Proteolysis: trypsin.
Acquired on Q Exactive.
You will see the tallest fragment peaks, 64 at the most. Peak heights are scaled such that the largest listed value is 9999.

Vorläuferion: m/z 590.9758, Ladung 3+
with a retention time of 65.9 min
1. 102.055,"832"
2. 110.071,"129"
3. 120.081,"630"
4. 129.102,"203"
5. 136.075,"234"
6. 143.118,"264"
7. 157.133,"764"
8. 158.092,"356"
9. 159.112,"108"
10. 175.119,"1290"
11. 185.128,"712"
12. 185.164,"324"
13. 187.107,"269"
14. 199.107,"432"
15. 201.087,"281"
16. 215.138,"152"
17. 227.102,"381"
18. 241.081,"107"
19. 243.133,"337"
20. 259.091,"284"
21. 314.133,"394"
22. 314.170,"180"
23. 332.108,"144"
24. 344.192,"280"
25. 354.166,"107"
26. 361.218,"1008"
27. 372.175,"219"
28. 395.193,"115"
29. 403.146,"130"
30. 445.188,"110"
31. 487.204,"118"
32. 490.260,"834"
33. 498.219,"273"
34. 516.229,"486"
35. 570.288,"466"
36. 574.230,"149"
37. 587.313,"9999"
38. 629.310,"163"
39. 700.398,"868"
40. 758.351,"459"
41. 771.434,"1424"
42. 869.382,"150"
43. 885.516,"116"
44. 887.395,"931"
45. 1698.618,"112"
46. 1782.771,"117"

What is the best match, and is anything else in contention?
LAESDLEELAIPESVR
Confidence: confident

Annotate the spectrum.
- 102.055: Imm-E
- 157.133: a2
- 158.092: y1-NH3
- 159.112: internal SV-CO
- 175.119: y1
- 185.128: b2
- 187.107: internal SV
- 199.107: internal PE-CO
- 201.087: internal AE
- 215.138: internal LE-CO
- 227.102: internal PE
- 241.081: internal EE-H2O
- 243.133: internal LE
- 259.091: internal EE
- 314.133: internal PES
- 314.170: b3
- 332.108: internal ESD
- 344.192: y3-NH3
- 354.166: internal LEE-H2O
- 361.218: y3
- 372.175: internal LEE
- 403.146: internal AESD
- 445.188: internal ESDL
- 487.204: internal DLEE
- 490.260: y4
- 498.219: b5-H2O
- 516.229: b5
- 570.288: y5-NH3
- 587.313: y5
- 629.310: b6
- 700.398: y6
- 758.351: b7
- 771.434: y7
- 869.382: b8-H2O
- 887.395: b8

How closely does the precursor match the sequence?
Using the theoretical m/z of 590.9755, one obtains an error of +0.5 ppm.

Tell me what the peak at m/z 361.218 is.
At m/z 361.218: y3, corresponding to the last 3 residues (SVR), charge 1+.

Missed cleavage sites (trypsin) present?
The peptide contains none.

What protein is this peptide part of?
Galactokinase (HMPREF9195_01691, A0AA87NRA7, Treponema medium), residues 246 to 261.